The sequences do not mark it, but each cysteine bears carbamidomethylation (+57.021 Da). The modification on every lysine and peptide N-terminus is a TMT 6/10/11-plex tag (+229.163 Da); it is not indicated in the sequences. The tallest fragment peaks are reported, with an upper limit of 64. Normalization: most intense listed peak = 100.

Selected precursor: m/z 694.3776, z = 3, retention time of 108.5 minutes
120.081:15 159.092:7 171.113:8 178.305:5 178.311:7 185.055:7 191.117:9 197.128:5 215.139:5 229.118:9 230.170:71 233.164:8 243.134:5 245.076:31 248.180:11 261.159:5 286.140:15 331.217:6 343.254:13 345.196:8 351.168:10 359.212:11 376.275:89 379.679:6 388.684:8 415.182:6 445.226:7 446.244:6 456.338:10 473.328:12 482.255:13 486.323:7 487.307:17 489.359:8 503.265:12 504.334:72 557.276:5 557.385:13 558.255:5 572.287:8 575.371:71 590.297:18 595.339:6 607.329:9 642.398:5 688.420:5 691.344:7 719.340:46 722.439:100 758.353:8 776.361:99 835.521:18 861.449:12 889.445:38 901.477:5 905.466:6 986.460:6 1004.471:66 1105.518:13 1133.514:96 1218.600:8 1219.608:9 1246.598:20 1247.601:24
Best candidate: ESGSEGLDELIFAQK
ID confidence: very strong, 99%
Other possibilities: none in contention
Mods: only the fixed ones | Molecular formula: C86[13C]8H151N19[15N]2O31 | Calculated mass: 2080.1094 Da | Intensity explained: 84% | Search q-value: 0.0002 | Source protein: Cytosolic non-specific dipeptidase (Cndp2, Q9D1A2) | Residues: 167-181 | Taxon: Mus musculus | Neutral mass: 2080.111 Da | Stretches of unproven order: none
Explained peaks:
120.081,immonium F
171.113,internal-GL
215.139,internal-EL-CO
229.118,internal-LD
230.170,tag ion
233.164,internal-IF-CO
243.134,internal-EL
245.076,internal-DE
261.159,internal-IF
286.140,internal-GLD
331.217,a1
359.212,b1
376.275,y1
415.182,internal-EGLD
446.244,b2
486.323,y2-H2O
487.307,y2-NH3
503.265,b3
504.334,y2
572.287,b4-H2O
575.371,y3
590.297,b4
691.344,a5
719.340,b5
722.439,y4
758.353,b6-H2O
776.361,b6
835.521,y5
861.449,a7
889.445,b7
986.460,b8-H2O
1004.471,b8
1105.518,a9
1133.514,b9
1218.600,a10
1219.608,a10+i
1246.598,b10
1247.601,b10+i

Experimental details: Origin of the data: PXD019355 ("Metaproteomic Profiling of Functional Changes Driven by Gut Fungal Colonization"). Organism: Mus musculus. Experimental condition: material: jejunal tissue. enzyme=trypsin. Recorded with HCD fragmentation (instrument: Orbitrap Fusion Lumos).